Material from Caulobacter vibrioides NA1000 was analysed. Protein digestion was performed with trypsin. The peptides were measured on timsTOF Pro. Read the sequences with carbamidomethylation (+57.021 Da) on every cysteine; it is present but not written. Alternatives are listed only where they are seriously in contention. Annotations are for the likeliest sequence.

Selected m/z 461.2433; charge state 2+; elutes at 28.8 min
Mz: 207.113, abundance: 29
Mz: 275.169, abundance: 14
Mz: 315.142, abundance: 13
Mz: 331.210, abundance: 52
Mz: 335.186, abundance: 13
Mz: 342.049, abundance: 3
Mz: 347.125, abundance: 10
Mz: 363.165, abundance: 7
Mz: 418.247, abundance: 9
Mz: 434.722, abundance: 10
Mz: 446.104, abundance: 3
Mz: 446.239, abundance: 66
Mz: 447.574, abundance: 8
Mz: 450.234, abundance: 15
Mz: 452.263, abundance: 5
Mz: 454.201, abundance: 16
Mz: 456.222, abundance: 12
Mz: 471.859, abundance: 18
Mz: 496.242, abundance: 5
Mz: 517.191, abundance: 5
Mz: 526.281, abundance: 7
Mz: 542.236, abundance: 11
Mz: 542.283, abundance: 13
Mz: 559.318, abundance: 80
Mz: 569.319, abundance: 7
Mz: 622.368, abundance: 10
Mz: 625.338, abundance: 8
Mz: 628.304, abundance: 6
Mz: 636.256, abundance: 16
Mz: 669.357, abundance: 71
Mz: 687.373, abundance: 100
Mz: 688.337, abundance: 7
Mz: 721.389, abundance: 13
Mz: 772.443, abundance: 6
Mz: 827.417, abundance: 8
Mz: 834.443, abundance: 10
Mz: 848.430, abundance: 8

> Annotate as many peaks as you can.
331.210	y3 +GVR
446.239	y4 +N[Deamidated]
559.318	y5 +L
687.373	y6 +Q
834.443	y7 +F
363.165	b3 +SFQ
542.283	y5-NH3
207.113	a2

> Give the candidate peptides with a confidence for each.
SFQLN[Deamidated]GVR, 99%

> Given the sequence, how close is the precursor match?
Calculated m/z: 461.2431; error: +0.5 ppm.

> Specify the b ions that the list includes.
b3.

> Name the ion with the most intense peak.
m/z 687.373 is y6: the last 6 residues (QLNGVR), charge 1+.

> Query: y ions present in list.
y3, y4, y5, y6 and y7.